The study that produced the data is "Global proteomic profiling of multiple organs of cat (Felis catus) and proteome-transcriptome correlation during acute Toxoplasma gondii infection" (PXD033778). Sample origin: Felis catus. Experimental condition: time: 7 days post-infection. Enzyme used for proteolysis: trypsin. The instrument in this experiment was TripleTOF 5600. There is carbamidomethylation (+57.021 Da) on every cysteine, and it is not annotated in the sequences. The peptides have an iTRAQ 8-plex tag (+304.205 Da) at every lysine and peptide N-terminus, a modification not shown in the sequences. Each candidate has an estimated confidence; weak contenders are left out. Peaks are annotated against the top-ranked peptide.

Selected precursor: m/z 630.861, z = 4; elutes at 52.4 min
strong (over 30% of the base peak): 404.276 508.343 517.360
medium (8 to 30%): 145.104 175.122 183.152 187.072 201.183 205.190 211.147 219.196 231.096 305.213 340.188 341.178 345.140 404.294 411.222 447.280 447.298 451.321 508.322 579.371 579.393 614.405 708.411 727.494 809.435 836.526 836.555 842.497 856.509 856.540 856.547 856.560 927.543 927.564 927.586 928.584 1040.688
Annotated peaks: 451.321: y1 +K | 508.343: y2 +G | 579.371: y3 +A | 708.411: y4 +E | 404.276: b1 +V | 517.360: b2 +L | 614.405: b3 +P | 727.494: b4 +L | 856.547: b5 +E | 927.586: b6 +A | 231.096: internal TE | 345.140: internal TDAG | 411.222: internal PLEA
Putative peptide: VLPLEALVTDAGEVTEAGK (confidence 0.99)
Modifications: only the fixed ones; Calculated mass: 2519.4308 Da; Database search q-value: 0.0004; Species: Felis catus; Precursor neutral mass: 2519.415 Da; Stretches of unproven order: L7-T15